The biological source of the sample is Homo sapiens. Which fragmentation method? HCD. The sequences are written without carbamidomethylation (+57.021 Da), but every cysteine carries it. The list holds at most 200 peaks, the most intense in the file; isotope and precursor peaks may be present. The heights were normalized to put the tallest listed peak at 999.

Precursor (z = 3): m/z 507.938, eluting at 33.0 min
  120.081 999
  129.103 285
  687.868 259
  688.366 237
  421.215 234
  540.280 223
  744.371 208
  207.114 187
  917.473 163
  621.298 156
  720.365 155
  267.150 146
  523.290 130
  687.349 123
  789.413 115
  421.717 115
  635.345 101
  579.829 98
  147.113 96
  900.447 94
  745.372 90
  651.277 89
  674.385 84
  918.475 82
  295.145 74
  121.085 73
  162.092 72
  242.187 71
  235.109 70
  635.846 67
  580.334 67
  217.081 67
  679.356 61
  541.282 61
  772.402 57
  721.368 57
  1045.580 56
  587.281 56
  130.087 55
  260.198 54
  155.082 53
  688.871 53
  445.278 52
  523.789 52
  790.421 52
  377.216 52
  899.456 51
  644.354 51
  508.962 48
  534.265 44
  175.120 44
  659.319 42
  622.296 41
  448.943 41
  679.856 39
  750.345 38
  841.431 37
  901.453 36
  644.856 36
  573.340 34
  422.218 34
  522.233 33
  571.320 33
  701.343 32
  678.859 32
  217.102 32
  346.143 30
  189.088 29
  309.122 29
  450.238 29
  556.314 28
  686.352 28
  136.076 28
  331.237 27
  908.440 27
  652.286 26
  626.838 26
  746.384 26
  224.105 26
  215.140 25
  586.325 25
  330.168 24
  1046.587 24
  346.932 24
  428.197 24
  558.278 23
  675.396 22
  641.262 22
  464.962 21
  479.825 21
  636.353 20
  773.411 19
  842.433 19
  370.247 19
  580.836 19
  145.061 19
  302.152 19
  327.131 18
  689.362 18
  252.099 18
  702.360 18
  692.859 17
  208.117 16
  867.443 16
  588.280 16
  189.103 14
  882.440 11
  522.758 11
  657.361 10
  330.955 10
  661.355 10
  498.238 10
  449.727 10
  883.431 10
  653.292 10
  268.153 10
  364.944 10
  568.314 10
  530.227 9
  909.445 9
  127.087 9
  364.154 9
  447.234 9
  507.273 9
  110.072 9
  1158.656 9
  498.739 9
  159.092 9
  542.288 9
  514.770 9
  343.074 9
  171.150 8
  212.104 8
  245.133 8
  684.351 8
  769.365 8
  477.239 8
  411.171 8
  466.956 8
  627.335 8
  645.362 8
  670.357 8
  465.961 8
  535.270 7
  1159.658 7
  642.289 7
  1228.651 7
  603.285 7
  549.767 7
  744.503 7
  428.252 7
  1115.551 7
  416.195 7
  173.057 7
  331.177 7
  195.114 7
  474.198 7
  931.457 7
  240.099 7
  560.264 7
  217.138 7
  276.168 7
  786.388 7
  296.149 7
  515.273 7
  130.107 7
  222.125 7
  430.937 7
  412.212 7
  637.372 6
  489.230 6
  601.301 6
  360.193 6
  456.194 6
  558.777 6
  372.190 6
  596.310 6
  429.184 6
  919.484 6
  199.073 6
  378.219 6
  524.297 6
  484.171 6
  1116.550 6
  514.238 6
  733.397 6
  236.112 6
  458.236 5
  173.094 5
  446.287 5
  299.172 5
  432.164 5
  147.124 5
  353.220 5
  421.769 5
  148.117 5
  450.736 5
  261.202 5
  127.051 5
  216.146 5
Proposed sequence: FSELKQDTQNALK (prob. 99%)
Modifications: none
Intensity explained: 56%
Precursor neutral mass: 1520.792 Da
Interpreted peaks:
120.081	imm. F
121.085	imm. F M+1
129.103	y1-H2O+
130.087	y1-NH3+
130.107	y1-H2O+ M+1
147.113	y1+
148.117	y1+ M+1
189.088	SE-CO internal
199.073	SE-H2O internal
207.114	a2+
208.117	a2+ M+1
217.081	SE internal
217.102	b2-H2O+
235.109	b2+
236.112	b2+ M+1
242.187	y2-H2O+
260.198	y2+
261.202	y2+ M+1
299.172	NAL internal
330.168	SEL internal
331.237	y3+
346.143	b3-H2O+
364.154	b3+
370.247	LKQ internal
372.190	KQD internal
416.195	b7-NH3++
428.252	y4-NH3+
445.278	y4+
450.238	y8-H2O++
450.736	y8-H2O++ M+1
477.239	b4+
514.770	y9-NH3++
515.273	y9-NH3++ M+1
523.290	y9++
523.789	y9++ M+1
556.314	y5-NH3+
571.320	y10-NH3++
573.340	y5+
579.829	y10++
580.334	y10++ M+1
580.836	y10++ M+2
587.281	b10-H2O++
635.345	y11-H2O++
635.846	y11-H2O++ M+1
636.353	y11-H2O++ M+2
644.354	y11++
644.856	y11++ M+1
645.362	y11++ M+2
657.361	y6-NH3+
674.385	y6+
678.859	y12-H2O++
679.356	y12-NH3++
679.856	y12-NH3++ M+1
687.868	y12++
688.366	y12++ M+1
688.871	y12++ M+2
733.397	b6+
789.413	y7+
790.421	y7+ M+1
899.456	y8-H2O+
900.447	y8-NH3+
901.453	y8-NH3+ M+1
917.473	y8+
918.475	y8+ M+1
919.484	y8+ M+2
931.457	b8-H2O+
1045.580	y9+
1046.587	y9+ M+1
1158.656	y10+
1159.658	y10+ M+1